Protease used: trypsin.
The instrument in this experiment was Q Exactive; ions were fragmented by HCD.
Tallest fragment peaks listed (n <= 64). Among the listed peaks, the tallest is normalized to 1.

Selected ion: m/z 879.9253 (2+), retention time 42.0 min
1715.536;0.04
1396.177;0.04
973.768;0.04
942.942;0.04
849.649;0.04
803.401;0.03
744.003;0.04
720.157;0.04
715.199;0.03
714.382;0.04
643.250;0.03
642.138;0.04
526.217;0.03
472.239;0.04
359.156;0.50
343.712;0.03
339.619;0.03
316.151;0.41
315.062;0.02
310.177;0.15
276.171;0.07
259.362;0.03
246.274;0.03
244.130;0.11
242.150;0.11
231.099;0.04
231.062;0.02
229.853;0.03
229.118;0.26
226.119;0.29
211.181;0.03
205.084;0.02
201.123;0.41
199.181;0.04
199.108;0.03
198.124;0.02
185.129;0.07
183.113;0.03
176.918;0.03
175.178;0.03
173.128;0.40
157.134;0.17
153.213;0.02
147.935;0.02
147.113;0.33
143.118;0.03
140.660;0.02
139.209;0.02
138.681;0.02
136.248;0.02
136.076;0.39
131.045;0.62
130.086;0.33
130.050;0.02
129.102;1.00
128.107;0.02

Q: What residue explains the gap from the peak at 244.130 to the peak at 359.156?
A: The two peaks differ by 115.026; this matches aspartate (D), residue mass 115.027.

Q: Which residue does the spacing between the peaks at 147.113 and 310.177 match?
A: Measured gap 163.064 versus residue mass 163.063: a match to tyrosine (Y).

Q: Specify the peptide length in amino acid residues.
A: 14 residues.

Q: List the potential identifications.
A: [Carbamyl]-SIDLLDDTEFKEYK
Assignment confidence: 90%
Other candidates: none in contention

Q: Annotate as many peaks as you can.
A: 147.113 -> y1 +K, 310.177 -> y2 +Y, 714.382 -> y5 +FKE, 131.045 -> b1 +[Carbamyl]-S, 244.130 -> b2 +I, 359.156 -> b3 +D, 472.239 -> b4 +L, 129.102 -> y1-H2O, 130.086 -> y1-NH3, 226.119 -> b2-H2O, 201.123 -> int. ID-CO, 229.118 -> int. ID, 231.062 -> int. DD, 231.099 -> int. TE, 276.171 -> int. FK, 136.076 -> imm. Y

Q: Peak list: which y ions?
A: y1, y2 and y5.

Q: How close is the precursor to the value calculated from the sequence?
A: The m/z should be 879.9253 in theory, so the error is 0.0 ppm.

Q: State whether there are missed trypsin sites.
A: 1, C-terminal to K11.

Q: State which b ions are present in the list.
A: b1, b2, b3 and b4.